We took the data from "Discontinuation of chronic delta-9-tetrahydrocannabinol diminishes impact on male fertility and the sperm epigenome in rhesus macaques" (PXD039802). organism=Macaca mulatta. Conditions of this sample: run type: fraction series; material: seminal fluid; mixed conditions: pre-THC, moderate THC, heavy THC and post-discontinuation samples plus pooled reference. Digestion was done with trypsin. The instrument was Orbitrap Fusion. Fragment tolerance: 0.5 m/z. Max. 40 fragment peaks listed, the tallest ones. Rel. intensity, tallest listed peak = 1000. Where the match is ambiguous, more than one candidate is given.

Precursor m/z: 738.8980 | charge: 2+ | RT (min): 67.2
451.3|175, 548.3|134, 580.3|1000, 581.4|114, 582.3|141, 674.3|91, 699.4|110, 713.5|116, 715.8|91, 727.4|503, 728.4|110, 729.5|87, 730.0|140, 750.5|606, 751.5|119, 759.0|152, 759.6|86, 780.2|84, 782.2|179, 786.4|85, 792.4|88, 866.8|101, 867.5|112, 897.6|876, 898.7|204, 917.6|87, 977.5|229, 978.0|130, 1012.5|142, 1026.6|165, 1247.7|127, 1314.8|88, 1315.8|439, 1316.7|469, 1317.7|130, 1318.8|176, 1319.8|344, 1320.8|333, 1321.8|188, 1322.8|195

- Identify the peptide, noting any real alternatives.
  [TMTpro]-C[Carbamidomethyl]DFPAMK[TMTpro], secure

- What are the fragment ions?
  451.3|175 [y1], 548.3|134 [n/a], 580.3|1000 [b2], 581.4|114 [b2 M+1], 582.3|141 [y2], 674.3|91 [n/a], 699.4|110 [a3], 713.5|116 [n/a], 715.8|91 [n/a], 727.4|503 [b3], 728.4|110 [b3 M+1], 729.5|87 [n/a], 730.0|140 [p-H2O^2+], 750.5|606 [y4], 751.5|119 [y4 M+1], 759.0|152 [n/a], 759.6|86 [n/a], 780.2|84 [n/a], 782.2|179 [n/a], 786.4|85 [n/a], 792.4|88 [n/a], 866.8|101 [n/a], 867.5|112 [a5], 897.6|876 [y5], 898.7|204 [y5 M+1], 917.6|87 [n/a], 977.5|229 [n/a], 978.0|130 [n/a], 1012.5|142 [y6], 1026.6|165 [b6], 1247.7|127 [n/a], 1314.8|88 [n/a], 1315.8|439 [n/a], 1316.7|469 [n/a], 1317.7|130 [n/a], 1318.8|176 [n/a], 1319.8|344 [n/a], 1320.8|333 [n/a], 1321.8|188 [n/a], 1322.8|195 [n/a]

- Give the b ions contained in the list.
  b2, b3 and b6.

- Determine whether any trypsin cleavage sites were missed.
  The peptide contains none.